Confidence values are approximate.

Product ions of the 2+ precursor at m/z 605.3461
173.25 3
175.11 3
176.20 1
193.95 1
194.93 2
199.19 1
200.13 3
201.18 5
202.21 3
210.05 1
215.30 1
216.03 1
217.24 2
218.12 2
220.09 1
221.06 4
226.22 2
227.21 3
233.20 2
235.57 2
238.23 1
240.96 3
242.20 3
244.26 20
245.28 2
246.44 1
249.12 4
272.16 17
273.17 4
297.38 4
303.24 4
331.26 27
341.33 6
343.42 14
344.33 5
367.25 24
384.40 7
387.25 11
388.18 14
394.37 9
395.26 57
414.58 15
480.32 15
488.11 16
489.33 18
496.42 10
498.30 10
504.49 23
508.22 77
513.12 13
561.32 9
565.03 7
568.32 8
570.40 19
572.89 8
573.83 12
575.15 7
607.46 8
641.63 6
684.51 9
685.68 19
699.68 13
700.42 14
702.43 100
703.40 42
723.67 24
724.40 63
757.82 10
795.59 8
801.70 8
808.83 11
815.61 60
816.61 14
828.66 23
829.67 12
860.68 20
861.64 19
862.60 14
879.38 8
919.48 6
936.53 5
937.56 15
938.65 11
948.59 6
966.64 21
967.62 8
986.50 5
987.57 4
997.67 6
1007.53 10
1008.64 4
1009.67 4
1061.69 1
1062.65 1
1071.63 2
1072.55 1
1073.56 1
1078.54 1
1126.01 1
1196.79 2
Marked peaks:
244.26  y2 +PK
331.26  y3 +S
489.33  y5 +SA
702.43  y7 +VN
815.61  y8 +L
395.26  b4
508.22  b5 +L
607.46  b6 +V
966.64  b10
226.22  y2-H2O
227.21  y2-NH3
948.59  b10-H2O
367.25  a4
480.32  a5
703.40  y7 M+1
816.61  y8 M+1
967.62  b10 M+1
What it could be: {"[Gln->pyro-Glu]-QGLILVNSASPK": "99%"}
Modifications: cyclisation to pyroglutamate on the N-terminus; Elemental formula: C54H92N14O17; Calculated monoisotopic mass: 1208.6765 Da; Bonds covered: 6 of 11; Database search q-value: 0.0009

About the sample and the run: The peptides result from digestion with trypsin. Run on LTQ Orbitrap Velos. Fragments were measured at unit resolution, so match them within 0.5 m/z.